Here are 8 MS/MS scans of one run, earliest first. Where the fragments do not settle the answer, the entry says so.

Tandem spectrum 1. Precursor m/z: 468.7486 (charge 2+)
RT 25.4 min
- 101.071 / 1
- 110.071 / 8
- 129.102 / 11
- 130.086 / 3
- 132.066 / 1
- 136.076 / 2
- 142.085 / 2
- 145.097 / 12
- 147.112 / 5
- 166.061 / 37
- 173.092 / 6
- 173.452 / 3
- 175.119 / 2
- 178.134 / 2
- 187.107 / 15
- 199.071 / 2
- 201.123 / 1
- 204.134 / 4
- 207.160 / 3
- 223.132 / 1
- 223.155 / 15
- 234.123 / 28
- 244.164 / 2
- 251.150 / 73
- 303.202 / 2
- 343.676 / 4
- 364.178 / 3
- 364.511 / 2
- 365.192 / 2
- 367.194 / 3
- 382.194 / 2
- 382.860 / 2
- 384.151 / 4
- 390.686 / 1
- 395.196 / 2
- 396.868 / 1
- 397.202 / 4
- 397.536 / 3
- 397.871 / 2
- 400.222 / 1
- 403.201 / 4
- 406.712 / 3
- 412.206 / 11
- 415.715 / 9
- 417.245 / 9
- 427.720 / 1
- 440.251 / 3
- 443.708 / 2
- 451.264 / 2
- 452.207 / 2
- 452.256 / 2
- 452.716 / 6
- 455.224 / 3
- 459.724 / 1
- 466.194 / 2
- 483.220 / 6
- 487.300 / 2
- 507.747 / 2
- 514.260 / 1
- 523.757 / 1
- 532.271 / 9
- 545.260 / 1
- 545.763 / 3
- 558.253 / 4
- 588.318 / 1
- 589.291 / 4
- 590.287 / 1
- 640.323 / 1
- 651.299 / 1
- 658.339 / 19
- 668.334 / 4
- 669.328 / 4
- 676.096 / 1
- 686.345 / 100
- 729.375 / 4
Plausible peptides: {"IHPGN[Deamidated]NVGK": "high"}
Modifications: deamidation on N5; Calculated mass: 935.4825 Da; Mass error: +0.2 ppm
What each peak is: y1 = 147.11; y2 = 204.13; y3 = 303.20; y4 = 417.25; y5 = 532.27; y6 = 589.29; y7 = 686.35; y7++ = 343.68; y8++ = 412.21; b2 = 251.15; y1-H2O = 129.10; y1-NH3 = 130.09; y2-NH3 = 187.11; y4-NH3 = 400.22; a2 = 223.16; int(PGN[Deamidated]N) = 384.15; int(PGN[Deamidated]NV) = 483.22; Imm-H = 110.07

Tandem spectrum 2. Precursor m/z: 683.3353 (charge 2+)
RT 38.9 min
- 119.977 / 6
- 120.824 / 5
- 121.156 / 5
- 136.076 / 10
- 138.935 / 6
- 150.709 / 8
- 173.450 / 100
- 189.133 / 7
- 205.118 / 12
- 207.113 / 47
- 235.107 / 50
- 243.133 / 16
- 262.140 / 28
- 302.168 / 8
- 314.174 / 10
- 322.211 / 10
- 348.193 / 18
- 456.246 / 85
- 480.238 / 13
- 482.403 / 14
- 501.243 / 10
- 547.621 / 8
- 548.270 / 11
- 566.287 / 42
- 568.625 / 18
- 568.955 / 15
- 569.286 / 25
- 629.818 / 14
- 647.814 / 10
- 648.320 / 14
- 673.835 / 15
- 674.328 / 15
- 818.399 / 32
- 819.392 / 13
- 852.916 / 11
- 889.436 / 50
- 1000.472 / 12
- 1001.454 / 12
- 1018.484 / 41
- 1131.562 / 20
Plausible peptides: not identified

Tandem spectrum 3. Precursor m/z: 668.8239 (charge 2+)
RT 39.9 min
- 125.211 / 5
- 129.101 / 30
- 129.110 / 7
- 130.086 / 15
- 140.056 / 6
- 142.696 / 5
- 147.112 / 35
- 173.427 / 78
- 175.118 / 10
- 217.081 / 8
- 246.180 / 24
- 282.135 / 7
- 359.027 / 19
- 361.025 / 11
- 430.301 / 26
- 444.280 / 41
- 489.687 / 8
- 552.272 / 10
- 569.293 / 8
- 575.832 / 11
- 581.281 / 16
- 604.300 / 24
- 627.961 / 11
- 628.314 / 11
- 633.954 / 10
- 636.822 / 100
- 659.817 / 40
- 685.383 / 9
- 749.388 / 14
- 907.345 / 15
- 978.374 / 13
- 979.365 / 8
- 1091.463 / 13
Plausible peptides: unidentified

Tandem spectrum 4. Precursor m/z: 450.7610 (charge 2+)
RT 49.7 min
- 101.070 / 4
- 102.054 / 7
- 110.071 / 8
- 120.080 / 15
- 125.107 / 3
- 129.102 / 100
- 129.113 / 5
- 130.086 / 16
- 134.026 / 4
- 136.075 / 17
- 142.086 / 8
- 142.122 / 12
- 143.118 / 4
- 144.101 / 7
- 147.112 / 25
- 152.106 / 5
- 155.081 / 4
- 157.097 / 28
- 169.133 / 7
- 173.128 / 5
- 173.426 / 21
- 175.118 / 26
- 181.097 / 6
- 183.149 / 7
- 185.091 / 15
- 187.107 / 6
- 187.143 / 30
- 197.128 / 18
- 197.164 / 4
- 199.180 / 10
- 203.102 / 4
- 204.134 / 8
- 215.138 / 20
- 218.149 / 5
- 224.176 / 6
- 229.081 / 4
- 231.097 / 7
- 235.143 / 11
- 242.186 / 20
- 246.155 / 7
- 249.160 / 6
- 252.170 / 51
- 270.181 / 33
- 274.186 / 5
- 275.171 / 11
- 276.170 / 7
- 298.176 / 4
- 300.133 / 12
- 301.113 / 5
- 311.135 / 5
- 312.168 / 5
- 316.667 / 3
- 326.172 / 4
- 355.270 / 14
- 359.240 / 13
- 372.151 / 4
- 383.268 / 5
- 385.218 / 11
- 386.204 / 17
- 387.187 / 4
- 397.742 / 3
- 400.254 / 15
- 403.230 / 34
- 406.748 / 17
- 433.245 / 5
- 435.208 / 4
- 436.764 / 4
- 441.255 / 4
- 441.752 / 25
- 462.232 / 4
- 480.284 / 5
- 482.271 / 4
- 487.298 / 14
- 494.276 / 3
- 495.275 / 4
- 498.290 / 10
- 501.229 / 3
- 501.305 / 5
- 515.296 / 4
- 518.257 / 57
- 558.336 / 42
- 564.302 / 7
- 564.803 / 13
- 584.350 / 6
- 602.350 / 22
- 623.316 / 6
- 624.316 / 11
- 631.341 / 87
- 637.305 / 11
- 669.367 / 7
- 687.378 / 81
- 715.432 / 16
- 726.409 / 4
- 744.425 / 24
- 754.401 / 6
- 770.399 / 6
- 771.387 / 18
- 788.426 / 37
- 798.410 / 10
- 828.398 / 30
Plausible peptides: {"[Formyl]-KLLDQGAK": "fairly high", "K[Formyl]LLDQGAK": "very low"}
Modifications: formylation on the N-terminus; Calculated mass: 899.5076 Da; Mass error: -0.2 ppm
What each peak is (top candidate): y1 = 147.11; y2 = 218.15; y3 = 275.17; y4 = 403.23; y5 = 518.26; y6 = 631.34; y7 = 744.43; b1 = 157.10; b2 = 270.18; b3 = 383.27; b4 = 498.29; b7 = 754.40; y1-NH3 = 130.09; y4-H2O = 385.22; y4-NH3 = 386.20; y5-NH3 = 501.23; y7-H2O = 726.41; b2-H2O = 252.17; b4-H2O = 480.28; a1 = 129.10; a2 = 242.19; a3 = 355.27; precursor-H2O++ = 441.75; int(DQG) = 301.11; int(DQGA) = 372.15; Imm-Q = 101.07

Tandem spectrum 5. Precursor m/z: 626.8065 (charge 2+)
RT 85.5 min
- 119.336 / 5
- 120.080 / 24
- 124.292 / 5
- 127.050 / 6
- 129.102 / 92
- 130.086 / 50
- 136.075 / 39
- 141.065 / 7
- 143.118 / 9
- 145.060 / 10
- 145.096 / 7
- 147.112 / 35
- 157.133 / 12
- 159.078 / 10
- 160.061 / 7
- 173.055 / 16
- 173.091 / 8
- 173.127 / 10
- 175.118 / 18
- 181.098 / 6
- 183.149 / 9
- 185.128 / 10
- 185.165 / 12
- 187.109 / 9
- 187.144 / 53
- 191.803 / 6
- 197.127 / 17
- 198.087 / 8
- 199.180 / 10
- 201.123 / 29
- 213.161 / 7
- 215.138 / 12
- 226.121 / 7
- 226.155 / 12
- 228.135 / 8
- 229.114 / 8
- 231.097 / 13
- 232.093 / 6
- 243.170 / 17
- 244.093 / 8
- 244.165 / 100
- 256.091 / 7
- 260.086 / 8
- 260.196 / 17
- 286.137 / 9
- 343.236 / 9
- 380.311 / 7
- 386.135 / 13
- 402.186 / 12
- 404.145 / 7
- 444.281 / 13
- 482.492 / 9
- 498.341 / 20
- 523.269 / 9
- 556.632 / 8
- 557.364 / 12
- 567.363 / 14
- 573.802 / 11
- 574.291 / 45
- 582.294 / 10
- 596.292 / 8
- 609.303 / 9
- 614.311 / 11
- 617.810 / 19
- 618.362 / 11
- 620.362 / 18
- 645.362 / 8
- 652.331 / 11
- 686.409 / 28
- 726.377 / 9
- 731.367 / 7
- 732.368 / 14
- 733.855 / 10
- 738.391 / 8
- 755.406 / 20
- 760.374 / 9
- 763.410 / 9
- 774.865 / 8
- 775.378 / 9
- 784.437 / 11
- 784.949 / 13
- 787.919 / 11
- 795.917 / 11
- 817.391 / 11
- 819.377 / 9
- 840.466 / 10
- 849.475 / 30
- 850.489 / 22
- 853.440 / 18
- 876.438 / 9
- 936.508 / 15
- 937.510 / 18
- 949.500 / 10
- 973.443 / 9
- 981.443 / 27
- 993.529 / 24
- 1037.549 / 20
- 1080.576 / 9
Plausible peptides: {"N[Deamidated]GSGSYELTVPK": "high"}
Modifications: deamidation on N1; Calculated mass: 1251.5983 Da; Mass error: +0.1 ppm; Protein: Thioether cross-link-forming SCIFF peptide maturase (scfB, A0ABV1DAG1); Species: Enterocloster hominis
What each peak is: y1 = 147.11; y2 = 244.17; y3 = 343.24; y4 = 444.28; y5 = 557.36; y6 = 686.41; y7 = 849.48; y8 = 936.51; y9 = 993.53; y10 = 1080.58; b2 = 173.06; b3 = 260.09; b5 = 404.15; y1-H2O = 129.10; y1-NH3 = 130.09; y2-H2O = 226.16; b5-H2O = 386.14; a2 = 145.06; a3 = 232.09; precursor-H2O++ = 617.81; Imm-Y = 136.08

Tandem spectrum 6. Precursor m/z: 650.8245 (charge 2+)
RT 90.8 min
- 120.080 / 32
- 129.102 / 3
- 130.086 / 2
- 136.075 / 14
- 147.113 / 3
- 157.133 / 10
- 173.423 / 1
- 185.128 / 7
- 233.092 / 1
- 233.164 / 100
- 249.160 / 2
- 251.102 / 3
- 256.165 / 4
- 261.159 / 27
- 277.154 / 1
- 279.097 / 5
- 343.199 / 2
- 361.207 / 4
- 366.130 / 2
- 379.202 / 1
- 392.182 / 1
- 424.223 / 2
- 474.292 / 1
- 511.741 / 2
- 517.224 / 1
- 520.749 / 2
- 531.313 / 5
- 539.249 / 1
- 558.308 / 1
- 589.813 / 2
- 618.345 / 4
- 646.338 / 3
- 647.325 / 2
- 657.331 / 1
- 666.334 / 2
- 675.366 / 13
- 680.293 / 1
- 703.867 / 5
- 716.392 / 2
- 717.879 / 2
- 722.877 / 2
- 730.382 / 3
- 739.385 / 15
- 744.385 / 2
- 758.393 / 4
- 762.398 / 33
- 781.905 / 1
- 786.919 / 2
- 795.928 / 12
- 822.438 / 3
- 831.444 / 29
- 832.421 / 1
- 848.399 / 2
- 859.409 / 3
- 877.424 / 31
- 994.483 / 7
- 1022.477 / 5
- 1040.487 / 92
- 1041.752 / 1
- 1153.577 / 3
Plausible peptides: {"FIYDSGSGLS[Formyl]VK": "fairly high"}
Modifications: formylation on S10; Calculated mass: 1299.6347 Da; Mass error: -0.2 ppm; Protein: Glucan-binding YG repeat protein (ABID13_002364, A0ABV2FXG7); Species: Enterocloster citroniae
What each peak is: y1 = 147.11; y3 = 361.21; y4 = 474.29; y5 = 531.31; y6 = 618.35; y7 = 675.37; y8 = 762.40; y9 = 877.42; y10 = 1040.49; y10++ = 520.75; y11 = 1153.58; b2 = 261.16; b3 = 424.22; b4 = 539.25; y1-H2O = 129.10; y1-NH3 = 130.09; y3-H2O = 343.20; y8-H2O = 744.39; y9-H2O = 859.41; y10-H2O = 1022.48; y10-H2O++ = 511.74; a2 = 233.16; int(IY-CO) = 249.16; int(YD-CO) = 251.10; int(IY) = 277.15; int(YD) = 279.10; int(YDS) = 366.13; int(IYD) = 392.18; Imm-F = 120.08; Imm-Y = 136.08

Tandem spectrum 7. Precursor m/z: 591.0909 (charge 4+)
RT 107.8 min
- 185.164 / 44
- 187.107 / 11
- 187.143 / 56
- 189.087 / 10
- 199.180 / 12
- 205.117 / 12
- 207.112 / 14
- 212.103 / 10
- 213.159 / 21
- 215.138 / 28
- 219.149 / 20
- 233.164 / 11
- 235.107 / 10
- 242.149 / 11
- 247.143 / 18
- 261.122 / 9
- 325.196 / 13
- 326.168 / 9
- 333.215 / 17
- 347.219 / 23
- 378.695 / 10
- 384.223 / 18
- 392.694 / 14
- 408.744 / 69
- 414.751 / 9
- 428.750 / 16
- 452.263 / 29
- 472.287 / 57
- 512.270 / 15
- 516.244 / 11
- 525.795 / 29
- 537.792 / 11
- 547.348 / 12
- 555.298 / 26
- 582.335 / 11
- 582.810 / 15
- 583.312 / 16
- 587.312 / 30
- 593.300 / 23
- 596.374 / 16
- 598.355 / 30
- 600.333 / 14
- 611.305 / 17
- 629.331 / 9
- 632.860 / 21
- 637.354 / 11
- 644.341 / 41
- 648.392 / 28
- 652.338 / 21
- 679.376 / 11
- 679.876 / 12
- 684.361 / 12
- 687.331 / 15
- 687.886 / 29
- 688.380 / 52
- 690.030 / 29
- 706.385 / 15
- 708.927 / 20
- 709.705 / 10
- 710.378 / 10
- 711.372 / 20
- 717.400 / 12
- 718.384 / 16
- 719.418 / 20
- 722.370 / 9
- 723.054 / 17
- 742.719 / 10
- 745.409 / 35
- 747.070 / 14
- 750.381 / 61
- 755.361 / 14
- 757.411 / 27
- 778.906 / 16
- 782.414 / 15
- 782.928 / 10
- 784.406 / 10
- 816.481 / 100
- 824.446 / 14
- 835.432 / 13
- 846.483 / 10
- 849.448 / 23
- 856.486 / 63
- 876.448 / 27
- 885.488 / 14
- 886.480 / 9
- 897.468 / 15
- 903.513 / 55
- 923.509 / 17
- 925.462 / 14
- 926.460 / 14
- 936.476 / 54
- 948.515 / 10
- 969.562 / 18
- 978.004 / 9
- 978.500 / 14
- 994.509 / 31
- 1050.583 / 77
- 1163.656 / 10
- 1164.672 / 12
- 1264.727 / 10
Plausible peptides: {"LVKPGTPYIQTIFSPATTLKK[Carboxymethyl]": "low", "LVKPGTPYIQTIFSPATTLK[Carboxymethyl]K": "very low"}
What each peak is (top candidate): y1 = 205.12; y2 = 333.22; y4 = 547.35; y5 = 648.39; y6 = 719.42; y7 = 816.48; y7++ = 408.74; y8 = 903.51; y8++ = 452.26; y9 = 1050.58; y9++ = 525.80; y10 = 1163.66; y10++ = 582.34; y11 = 1264.73; y11++ = 632.86; b2 = 213.16; b6 = 596.37; b7++ = 347.22; b8 = 856.49; b8++ = 428.75; b9 = 969.56; y1-H2O = 187.11; y3-NH3++ = 215.14; y8-H2O = 885.49; y8-NH3 = 886.48; y12-H2O++ = 687.89; y12-NH3++ = 688.38; a2 = 185.16; int(KPGT) = 384.22; int(PGTPY) = 516.24; int(PGTPYI) = 629.33

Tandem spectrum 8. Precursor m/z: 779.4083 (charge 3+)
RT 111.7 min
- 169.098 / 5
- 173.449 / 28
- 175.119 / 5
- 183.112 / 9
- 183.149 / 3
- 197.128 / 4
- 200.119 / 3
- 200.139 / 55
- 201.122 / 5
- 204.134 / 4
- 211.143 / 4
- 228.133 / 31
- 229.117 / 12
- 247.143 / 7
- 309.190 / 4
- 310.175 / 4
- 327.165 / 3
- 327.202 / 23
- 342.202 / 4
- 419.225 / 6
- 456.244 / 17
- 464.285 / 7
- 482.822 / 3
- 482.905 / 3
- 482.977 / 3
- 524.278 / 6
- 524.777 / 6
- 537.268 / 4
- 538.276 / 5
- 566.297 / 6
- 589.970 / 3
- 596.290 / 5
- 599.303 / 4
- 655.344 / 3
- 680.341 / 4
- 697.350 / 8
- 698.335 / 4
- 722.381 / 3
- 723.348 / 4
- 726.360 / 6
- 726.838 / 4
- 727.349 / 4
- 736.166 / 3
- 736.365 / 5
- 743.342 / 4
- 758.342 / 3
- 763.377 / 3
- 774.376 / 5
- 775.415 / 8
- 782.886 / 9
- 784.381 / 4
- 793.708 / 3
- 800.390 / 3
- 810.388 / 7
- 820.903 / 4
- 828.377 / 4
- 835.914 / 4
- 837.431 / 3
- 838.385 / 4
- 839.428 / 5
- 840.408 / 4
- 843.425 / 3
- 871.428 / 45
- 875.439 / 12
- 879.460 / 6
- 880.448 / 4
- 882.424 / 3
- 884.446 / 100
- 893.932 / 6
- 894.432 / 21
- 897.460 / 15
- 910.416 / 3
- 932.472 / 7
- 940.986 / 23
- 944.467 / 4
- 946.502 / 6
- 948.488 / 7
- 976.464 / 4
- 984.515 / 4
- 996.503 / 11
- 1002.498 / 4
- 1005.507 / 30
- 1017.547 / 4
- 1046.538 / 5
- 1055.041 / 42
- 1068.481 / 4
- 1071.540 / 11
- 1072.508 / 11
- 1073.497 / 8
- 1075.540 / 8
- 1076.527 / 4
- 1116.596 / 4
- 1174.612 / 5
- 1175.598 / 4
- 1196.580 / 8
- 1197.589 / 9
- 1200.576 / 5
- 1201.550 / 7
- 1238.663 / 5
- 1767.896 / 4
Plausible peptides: unknown

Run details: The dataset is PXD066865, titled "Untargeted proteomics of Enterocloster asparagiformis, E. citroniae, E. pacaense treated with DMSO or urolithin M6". Proteins were proteolysed with trypsin. The mass spectrometer was Orbitrap Fusion.